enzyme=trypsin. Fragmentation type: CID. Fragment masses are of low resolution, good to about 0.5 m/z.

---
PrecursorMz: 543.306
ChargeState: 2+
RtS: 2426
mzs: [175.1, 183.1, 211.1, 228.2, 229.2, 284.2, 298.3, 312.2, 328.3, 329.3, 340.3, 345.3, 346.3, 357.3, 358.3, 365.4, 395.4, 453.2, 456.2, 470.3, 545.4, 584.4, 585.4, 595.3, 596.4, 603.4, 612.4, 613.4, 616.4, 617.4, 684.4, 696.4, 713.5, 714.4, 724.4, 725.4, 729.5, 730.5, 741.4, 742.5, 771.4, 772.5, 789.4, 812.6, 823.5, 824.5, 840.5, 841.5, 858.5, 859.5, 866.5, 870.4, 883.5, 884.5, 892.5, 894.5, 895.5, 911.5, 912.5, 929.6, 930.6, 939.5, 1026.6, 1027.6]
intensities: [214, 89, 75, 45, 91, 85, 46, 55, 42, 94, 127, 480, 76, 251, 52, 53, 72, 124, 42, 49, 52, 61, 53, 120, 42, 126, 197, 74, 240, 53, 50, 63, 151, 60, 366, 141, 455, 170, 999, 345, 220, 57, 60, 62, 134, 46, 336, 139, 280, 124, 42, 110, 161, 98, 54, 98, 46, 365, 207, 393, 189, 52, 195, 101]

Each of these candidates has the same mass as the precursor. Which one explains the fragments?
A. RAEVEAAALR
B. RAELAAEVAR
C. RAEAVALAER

B - RAELAAEVAR.

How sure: 99%
Fragment matches: 741.4 b(7)+ | 345.3 y(3)+ | 729.5 y(7)+ | 929.6 y(9)+ | 724.4 b(7)-NH3+ | 911.5 b(9)+ | 742.5 b(7)+ 13C | 840.5 b(8)+ | 858.5 y(8)+ | 357.3 b(3)+ | 616.4 y(6)+ | 175.1 y(1)+ | 612.4 b(6)+ | 930.6 y(9)+ 13C | 730.5 y(7)+ 13C | 883.5 a(9)+ | 713.5 a(7)+ | 725.4 b(7)-NH3+ 13C | 823.5 b(8)-NH3+ | 340.3 b(3)-NH3+ | 453.2 b(4)-NH3+ | 859.5 y(8)+ 13C | 595.3 b(6)-NH3+ | 894.5 b(9)-NH3+ | 329.3 a(3)+ | 229.2 y(2)-NH3+ | 211.1 b(2)-NH3+ | 613.4 b(6)+ 13C | 812.6 a(8)+ | 584.4 a(6)+ | 617.4 y(6)+ 13C | 365.4 y(7)++ | 545.4 y(5)+ | 358.3 b(3)+ 13C | 470.3 b(4)+ | 895.5 b(9)-NH3+ 13C | 824.5 b(8)-NH3+ 13C | 328.3 y(3)-NH3+ | 596.4 b(6)-NH3+ 13C